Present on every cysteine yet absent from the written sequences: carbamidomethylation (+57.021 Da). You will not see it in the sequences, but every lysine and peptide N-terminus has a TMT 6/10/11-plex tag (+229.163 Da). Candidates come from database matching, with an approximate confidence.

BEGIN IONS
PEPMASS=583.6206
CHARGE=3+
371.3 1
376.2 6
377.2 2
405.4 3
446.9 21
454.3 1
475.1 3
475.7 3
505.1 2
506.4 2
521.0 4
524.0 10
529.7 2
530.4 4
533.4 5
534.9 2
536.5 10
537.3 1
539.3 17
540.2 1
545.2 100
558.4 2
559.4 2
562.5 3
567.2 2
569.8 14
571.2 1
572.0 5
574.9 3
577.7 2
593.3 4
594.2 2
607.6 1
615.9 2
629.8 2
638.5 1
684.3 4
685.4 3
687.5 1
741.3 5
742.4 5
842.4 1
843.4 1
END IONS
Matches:
  LNGGLGTS[Phospho]M[Oxidation]GCK - very likely
Chemical formula: C63[13C]8H124N17[15N]2O25PS2
Matched intensity: 15%
Stretches of unproven order: L1-L5, T7-M9, G10-C11
What each peak is:
376.2	y1
377.2	y1 isotope
529.7	b9-H3PO4++
569.8	b9-H2O++ or y9-H3PO4++
593.3	y3
594.2	y3 isotope
684.3	b5
741.3	b6

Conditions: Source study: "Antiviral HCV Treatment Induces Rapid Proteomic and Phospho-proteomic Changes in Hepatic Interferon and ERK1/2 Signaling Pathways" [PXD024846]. Sample from Homo sapiens. Sample details: material: liver biopsy; clinical group: chronic hepatitis C virus infection; treatment: before and after direct-acting antiviral therapy mixed in TMT plex. The data come from Orbitrap Fusion. Fragment masses are of low resolution, good to about 0.5 m/z.